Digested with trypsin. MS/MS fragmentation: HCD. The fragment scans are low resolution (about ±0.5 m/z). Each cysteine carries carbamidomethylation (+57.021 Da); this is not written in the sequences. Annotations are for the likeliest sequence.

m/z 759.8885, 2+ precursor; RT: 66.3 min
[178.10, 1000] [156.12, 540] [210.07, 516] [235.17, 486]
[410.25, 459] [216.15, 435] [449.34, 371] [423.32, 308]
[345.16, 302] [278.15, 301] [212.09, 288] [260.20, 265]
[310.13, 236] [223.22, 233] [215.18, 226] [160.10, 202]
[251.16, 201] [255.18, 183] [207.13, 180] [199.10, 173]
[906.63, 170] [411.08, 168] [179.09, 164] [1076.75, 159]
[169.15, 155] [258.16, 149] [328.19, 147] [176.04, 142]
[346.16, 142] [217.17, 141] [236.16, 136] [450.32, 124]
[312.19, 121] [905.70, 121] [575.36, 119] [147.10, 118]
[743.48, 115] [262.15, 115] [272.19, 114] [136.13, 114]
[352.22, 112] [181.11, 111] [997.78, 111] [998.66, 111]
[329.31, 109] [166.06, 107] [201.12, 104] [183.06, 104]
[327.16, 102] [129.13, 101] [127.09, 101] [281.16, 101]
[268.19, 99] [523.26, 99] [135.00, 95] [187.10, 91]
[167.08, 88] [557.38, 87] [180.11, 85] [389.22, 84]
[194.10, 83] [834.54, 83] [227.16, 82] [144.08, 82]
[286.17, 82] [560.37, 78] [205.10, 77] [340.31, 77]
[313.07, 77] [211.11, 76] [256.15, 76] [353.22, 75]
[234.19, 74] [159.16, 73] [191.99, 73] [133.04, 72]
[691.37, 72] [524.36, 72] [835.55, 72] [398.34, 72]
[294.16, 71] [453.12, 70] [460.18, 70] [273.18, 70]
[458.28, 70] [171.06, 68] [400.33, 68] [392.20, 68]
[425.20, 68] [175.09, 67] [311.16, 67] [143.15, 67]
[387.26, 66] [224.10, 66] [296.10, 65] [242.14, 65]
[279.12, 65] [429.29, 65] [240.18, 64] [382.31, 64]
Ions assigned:
215.18	y_2
352.22	y_3
449.34	y_4
834.54	y_7
905.70	y_8
216.15	b_2
345.16	b_3
560.37	y_5-NH3
199.10	b_2-NH3
327.16	b_3-H2O
328.19	b_3-NH3
159.16	imm(W)
450.32	y_4 13C
Proposed sequence: SQEVGIAWAQPHPV (prob. 75%); or other (prob. 25%)